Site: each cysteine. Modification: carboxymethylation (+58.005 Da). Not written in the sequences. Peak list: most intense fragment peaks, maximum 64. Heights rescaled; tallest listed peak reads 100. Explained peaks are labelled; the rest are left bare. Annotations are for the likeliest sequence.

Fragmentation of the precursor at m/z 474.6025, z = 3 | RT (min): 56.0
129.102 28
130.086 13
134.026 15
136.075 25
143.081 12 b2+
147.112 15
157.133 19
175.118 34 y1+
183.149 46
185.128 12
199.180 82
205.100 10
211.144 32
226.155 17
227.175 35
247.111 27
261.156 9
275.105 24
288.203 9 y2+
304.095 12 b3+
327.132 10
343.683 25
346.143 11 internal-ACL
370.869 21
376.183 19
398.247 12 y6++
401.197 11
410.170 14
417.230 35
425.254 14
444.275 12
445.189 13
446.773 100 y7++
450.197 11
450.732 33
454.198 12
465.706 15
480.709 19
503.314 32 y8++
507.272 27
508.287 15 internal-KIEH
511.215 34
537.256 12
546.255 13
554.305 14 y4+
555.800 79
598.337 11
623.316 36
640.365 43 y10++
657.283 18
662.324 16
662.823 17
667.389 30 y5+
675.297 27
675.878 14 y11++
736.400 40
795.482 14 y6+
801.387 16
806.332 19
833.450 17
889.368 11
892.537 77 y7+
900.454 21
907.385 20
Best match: AACLLPKIEHLR [99%]
Backbone bonds with an ion: 10 of 11; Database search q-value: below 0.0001; Precursor neutral mass: 1420.786 Da; Order not shown by the fragments: E9-H10

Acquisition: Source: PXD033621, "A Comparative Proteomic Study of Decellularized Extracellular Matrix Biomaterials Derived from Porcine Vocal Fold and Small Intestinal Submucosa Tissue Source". This one is from Sus scrofa. Recorded for this sample: material: vocal fold; treatment: native (not decellularized). Enzyme used for proteolysis: trypsin. The peptides were measured on Orbitrap Fusion.